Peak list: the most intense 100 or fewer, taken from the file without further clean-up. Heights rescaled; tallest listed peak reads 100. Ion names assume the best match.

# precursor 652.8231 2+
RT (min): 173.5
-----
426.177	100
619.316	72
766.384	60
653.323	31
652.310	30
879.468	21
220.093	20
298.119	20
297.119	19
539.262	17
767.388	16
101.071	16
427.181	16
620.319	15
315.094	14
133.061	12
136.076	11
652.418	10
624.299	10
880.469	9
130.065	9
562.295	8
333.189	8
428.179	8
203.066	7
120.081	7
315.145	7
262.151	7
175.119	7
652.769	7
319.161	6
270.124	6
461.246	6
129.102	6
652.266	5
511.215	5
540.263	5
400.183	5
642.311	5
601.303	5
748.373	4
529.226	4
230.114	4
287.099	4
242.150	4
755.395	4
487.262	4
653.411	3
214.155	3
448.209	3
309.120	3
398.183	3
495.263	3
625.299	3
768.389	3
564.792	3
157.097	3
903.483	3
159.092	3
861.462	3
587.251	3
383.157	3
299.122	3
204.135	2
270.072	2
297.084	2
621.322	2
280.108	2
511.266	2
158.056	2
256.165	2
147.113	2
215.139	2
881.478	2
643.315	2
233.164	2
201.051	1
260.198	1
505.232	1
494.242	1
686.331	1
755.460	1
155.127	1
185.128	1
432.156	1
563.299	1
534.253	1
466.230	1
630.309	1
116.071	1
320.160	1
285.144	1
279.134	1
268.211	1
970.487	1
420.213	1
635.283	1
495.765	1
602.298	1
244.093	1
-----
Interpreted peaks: 175.12 = y1 +R; 262.15 = y2 +S; 333.19 = y3 +A; 461.25 = y4 +Q; 562.30 = y5 +T; 619.32 = y6 +G; 766.38 = y7 +F; 879.47 = y8 +L; 298.12 = b2 +(-17.03)-QW; 426.18 = b3 +Q; 539.26 = b4 +L; 686.33 = b5 +F; 601.30 = y6-H2O; 748.37 = y7-H2O; 861.46 = y8-H2O; 495.26 = y9-H2O 2+; 280.11 = b2-H2O; 270.12 = a2; 398.18 = a3; 511.27 = a4; 214.16 = internal-QL-CO; 230.11 = internal-TQ; 242.15 = internal-QL; 315.15 = internal-WQ; 101.07 = Q immonium; 120.08 = F immonium; 159.09 = W immonium; 299.12 = b2 iso1; 427.18 = b3 iso1; 495.77 = y9-H2O 2+ iso1; 540.26 = b4 iso1; 563.30 = y5 iso1; 620.32 = y6 iso1; 621.32 = y6 iso2; 767.39 = y7 iso1; 768.39 = y7 iso2; 880.47 = y8 iso1; 881.48 = y8 iso2
Ranking:
- (-17.03)-QWQLFGTQASR: 99%
Modifications: cyclisation to pyroglutamate on the N-terminus
Formula: C59H85N17O17
Monoisotopic mass: 1303.6309 Da
Precursor mass error: +0.5 ppm
Bonds covered: 9 of 10
Precursor neutral mass: 1303.632 Da

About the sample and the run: In terms of species, the sample is from Homo sapiens. Sample conditions: material: cells; strain: 143B.TK- and its rho0 derivative (mixed); method: SILAC labelling, Q Exactive; silac mix: rho0 cells versus parental 143B.TK- cells. Digest: trypsin. Note that fragmentation was by HCD.